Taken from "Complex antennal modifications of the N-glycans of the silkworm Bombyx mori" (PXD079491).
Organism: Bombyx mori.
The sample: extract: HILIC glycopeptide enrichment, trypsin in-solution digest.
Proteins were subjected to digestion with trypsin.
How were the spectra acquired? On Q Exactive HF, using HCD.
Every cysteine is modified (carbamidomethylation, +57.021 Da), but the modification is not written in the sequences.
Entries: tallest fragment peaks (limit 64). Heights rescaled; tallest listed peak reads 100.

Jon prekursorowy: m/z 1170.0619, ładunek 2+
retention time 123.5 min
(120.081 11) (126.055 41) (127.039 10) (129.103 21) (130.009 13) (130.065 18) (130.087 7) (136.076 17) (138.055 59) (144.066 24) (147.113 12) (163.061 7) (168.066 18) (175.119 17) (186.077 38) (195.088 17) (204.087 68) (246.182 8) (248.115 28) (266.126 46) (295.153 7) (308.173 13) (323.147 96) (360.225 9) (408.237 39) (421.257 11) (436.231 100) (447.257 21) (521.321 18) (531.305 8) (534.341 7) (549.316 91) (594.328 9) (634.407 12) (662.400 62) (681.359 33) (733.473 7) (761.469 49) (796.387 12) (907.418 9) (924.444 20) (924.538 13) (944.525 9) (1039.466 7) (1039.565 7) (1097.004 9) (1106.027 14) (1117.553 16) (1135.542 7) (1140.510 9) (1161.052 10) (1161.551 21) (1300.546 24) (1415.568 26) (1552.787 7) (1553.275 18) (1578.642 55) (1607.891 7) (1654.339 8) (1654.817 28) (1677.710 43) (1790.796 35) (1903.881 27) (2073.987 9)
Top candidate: GAHGIIIVYDCTDQDSFSNVK
Match confidence: very high
Monoisotopic mass: 2338.0900 Da; Backbone bonds with an ion: 19 of 20; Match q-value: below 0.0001; Protein match: Rab1 protein (rabB, O16143); Position in protein: 80-100; Species: Bombyx mori; Residues whose order the peaks leave open: G1-A2
Fragment ions:
* 120.081 = Imm-F
* 129.103 = y1-H2O
* 130.087 = y1-NH3
* 136.076 = Imm-Y
* 147.113 = y1
* 195.088 = HG internal
* 246.182 = y2
* 248.115 = b3-H2O
* 266.126 = b3
* 295.153 = a4
* 308.173 = HGI internal
* 323.147 = b4
* 360.225 = y3
* 408.237 = a5
* 421.257 = HGII internal
* 436.231 = b5
* 447.257 = y4
* 521.321 = a6
* 531.305 = b6-H2O
* 549.316 = b6
* 594.328 = y5
* 634.407 = a7
* 662.400 = b7
* 681.359 = y6
* 733.473 = a8
* 761.469 = b8
* 796.387 = y7
* 907.418 = y8-NH3
* 924.444 = y8
* 924.538 = b9
* 1039.466 = y9
* 1039.565 = b10
* 1097.004 = b20++
* 1106.027 = y19++
* 1140.510 = y10
* 1161.052 = parent-H2O++
* 1161.551 = parent-NH3++
* 1300.546 = y11
* 1415.568 = y12
* 1578.642 = y13
* 1677.710 = y14
* 1790.796 = y15
* 1903.881 = y16
* 2073.987 = y18